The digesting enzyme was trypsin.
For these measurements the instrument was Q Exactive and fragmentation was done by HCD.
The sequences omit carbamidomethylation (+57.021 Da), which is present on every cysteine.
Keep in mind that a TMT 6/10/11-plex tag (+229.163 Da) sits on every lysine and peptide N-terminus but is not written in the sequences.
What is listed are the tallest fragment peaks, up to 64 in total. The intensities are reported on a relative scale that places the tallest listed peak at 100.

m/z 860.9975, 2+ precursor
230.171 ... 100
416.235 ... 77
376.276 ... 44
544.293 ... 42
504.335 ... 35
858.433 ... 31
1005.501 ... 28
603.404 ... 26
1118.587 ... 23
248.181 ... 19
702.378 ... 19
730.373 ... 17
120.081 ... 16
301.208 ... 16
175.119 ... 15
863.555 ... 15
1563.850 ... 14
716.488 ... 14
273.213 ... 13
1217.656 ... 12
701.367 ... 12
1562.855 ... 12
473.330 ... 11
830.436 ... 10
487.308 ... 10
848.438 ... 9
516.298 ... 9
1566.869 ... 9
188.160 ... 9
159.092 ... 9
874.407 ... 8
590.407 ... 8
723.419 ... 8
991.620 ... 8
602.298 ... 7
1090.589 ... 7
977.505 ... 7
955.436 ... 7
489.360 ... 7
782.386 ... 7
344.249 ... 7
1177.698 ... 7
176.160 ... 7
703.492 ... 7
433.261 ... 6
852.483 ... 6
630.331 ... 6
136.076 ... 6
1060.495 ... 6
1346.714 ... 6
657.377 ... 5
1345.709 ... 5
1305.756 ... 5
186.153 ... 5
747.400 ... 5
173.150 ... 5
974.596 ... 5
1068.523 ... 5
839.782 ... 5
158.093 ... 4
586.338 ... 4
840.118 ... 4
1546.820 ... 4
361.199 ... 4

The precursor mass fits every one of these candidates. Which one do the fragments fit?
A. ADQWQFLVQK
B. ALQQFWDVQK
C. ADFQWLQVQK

A fits best. b and y ions matched in the spectrum: 17 for A, 7 for B and 9 for C.

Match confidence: 90%
Marked peaks: 230.171: intact tag, 416.235: b2, 376.276: y1, 544.293: b3, 504.335: y2, 858.433: b5, 1005.501: b6, 603.404: y3, 1118.587: b7, 702.378: y9-NH3^2, 730.373: b4, 120.081: imm. F, 301.208: b1, 863.555: y5, 716.488: y4, 273.213: a1, 1217.656: b8, 830.436: a5, 487.308: y2-NH3, 516.298: a3, 159.092: imm. W, 991.620: y6, 1090.589: a7, 977.505: a6, 1177.698: y7, 852.483: p-NH3^2, 1346.714: b9 M+1, 1345.709: b9, 1305.756: y8, 974.596: y6-NH3